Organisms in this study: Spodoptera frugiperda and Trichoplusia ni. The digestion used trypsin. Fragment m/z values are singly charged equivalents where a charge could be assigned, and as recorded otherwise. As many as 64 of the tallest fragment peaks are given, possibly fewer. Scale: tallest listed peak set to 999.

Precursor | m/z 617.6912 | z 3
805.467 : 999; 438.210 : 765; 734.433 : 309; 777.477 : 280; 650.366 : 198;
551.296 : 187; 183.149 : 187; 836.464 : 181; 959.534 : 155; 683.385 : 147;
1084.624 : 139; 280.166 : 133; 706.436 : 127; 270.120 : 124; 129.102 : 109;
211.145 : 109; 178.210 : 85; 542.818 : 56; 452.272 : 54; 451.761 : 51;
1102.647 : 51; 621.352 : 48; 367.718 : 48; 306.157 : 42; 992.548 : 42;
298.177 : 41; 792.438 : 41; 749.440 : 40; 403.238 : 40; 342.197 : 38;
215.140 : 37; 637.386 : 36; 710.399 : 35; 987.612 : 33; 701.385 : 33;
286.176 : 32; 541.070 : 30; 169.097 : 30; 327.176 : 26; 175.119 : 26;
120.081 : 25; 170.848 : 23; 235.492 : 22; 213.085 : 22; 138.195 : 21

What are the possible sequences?
APARPGAIAPLSVVIPAHN (0.99)

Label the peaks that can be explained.
805.47	b9
438.21	y4
734.43	b8
777.48	a9
650.37	y6
551.30	y5
183.15	internal-PL-CO
836.46	y8
1084.62	b12-H2O
280.17	internal-PLS-H2O
706.44	a8
270.12	y2
211.15	internal-PL
542.82	b12-H2O^2+
451.76	b10^2+
1102.65	b12
621.35	b7
367.72	b8^2+
306.16	internal-PAH
298.18	internal-PLS
749.44	y7
403.24	b9^2+
286.18	internal-SVV
169.10	b2